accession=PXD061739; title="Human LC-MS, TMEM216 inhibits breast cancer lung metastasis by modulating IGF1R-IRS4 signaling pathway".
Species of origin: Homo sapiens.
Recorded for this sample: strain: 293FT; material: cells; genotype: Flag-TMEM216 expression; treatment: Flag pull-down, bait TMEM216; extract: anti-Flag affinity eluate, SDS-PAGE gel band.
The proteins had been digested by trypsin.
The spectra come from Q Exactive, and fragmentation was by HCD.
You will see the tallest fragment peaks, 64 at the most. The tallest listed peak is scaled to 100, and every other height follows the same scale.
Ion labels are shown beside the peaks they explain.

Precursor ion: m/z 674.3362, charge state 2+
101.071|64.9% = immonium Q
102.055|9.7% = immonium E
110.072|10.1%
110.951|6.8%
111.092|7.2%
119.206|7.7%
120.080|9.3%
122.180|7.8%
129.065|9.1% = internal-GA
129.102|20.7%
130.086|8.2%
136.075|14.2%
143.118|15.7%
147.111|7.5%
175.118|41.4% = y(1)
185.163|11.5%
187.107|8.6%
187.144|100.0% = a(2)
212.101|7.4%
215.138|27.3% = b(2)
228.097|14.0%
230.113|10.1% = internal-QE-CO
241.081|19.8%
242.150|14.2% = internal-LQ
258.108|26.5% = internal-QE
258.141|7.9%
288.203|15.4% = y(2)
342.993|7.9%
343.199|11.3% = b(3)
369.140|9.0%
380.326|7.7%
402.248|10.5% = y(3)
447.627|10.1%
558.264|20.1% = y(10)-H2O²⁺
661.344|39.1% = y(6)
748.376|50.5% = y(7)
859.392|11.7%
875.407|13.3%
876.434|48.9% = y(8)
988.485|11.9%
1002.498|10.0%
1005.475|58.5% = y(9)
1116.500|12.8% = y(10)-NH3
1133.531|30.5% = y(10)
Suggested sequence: TLQEQSGAMNIR (prob. 99%)
Molecular formula: C54H94N18O20S | Precursor mass error: -2.5 ppm | Bonds covered: 8 of 11